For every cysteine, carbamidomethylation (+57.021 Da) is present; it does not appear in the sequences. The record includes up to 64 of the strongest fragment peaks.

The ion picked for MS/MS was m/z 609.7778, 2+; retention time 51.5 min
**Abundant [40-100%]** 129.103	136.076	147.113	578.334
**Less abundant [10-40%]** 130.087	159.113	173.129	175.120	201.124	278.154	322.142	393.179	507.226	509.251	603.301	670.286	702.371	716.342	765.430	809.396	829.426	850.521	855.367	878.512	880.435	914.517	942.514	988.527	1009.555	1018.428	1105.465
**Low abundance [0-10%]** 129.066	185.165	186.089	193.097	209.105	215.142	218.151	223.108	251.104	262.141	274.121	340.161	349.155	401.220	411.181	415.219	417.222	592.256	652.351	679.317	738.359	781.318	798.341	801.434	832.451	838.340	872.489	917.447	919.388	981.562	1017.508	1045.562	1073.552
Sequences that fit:
  LSYGQYNMDK, 99%
PTMs: none
Molecular formula: C53H79N13O18S
Intensity explained: 43%
Backbone bonds with an ion: 9 of 9
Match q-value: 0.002
Termini: one end was not made by the enzyme
Stretches of unproven order: none
Fragment annotation: 147.113 [y1], 262.141 [y2], 393.179 [y3], 507.226 [y4], 670.286 [y5], 798.341 [y6], 855.367 [y7], 1018.428 [y8], 1105.465 [y9], 201.124 [b2], 129.103 [y1-H2O], 130.087 [y1-NH3], 781.318 [y6-NH3], 838.340 [y7-NH3], 173.129 [a2], 136.076 [immonium Y]

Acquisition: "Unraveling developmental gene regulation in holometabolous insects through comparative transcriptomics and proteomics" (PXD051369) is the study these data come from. The sample was taken from Bombyx mori. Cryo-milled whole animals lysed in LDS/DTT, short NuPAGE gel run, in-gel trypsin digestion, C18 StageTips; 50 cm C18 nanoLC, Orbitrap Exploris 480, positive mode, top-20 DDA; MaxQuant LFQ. Experimental condition: material: whole animal; time: pupa, day 3 post-pupation; stage: pupa. The enzyme used for digestion was trypsin. These are HCD spectra acquired on Orbitrap Exploris 480.